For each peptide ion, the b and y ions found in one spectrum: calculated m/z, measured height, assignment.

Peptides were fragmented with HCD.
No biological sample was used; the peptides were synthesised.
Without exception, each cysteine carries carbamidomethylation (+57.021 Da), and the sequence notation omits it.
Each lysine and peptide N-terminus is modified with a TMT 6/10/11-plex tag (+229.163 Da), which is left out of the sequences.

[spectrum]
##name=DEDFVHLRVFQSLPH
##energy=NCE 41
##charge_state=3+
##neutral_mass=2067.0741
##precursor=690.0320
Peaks
[156.077,100] [y1]
[253.130,41] [y2]
[345.197,7] [b1]
[474.240,4] [b2]
[486.735,7] [b6++]
[543.277,4] [b7++]
[589.267,26] [b3]
[621.327,9] [b8++]
[670.862,6] [b9++]
[736.335,13] [b4]
[744.396,7] [b10++]
[808.425,18] [b11++]
[835.404,15] [b5]
[851.941,11] [b12++]
[972.462,4] [b6]
[1096.626,2] [y9]

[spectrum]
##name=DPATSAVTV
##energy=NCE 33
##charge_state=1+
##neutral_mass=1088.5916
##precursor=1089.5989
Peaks
[219.134,2] [y2]
[345.197,100] [b1]
[442.250,8] [b2]
[513.287,26] [b3]
[614.335,25] [b4]
[701.367,34] [b5]
[745.409,9] [y8]
[772.404,65] [b6]
[871.472,47] [b7]
[972.520,14] [b8]

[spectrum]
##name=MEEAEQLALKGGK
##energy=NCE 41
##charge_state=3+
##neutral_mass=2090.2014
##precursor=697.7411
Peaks
[361.211,36] [b1]
[376.276,95] [y1]
[424.292,16] [y4++]
[433.297,20] [y2]
[480.834,19] [y5++]
[490.253,45] [b2]
[490.319,100] [y3]
[516.352,29] [y6++]
[619.296,72] [b3]
[636.924,16] [y8++]
[736.964,7] [y10++]
[801.452,30] [b10++]
[819.376,82] [b5]
[847.577,36] [y4]
[866.006,11] [y12++]
[947.434,93] [b6]
[960.661,24] [y5]
[1031.698,30] [y6]
[1060.518,44] [b7]
[1131.555,52] [b8]
[1144.782,15] [y7]
[1272.840,9] [y8]

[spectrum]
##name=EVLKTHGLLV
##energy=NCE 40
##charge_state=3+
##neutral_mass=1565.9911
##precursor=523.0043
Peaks
[118.086,2] [y1]
[231.170,8] [y2]
[359.213,5] [b1]
[458.281,9] [b2]
[464.815,42] [b4++]
[515.339,100] [b5++]
[571.365,3] [b3]
[583.869,13] [b6++]
[612.379,34] [b7++]
[668.921,5] [b8++]

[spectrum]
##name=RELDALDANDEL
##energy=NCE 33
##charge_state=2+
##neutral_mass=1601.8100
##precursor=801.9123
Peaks
[132.102,2] [y1]
[261.145,2] [y2]
[376.171,1] [y3]
[386.271,2] [b1]
[464.277,7] [b6++]
[490.214,1] [y4]
[515.314,2] [b2]
[521.790,86] [b7++]
[557.309,11] [b8++]
[561.251,1] [y5]
[614.330,17] [b9++]
[628.398,2] [b3]
[671.844,100] [b10++]
[736.365,47] [b11++]
[743.425,19] [b4]
[814.462,4] [b5]
[860.400,1] [y8]
[927.546,6] [b6]
[1042.573,10] [b7]
[1113.610,4] [b8]
[1227.653,4] [b9]
[1342.680,4] [b10]
[1471.723,1] [b11]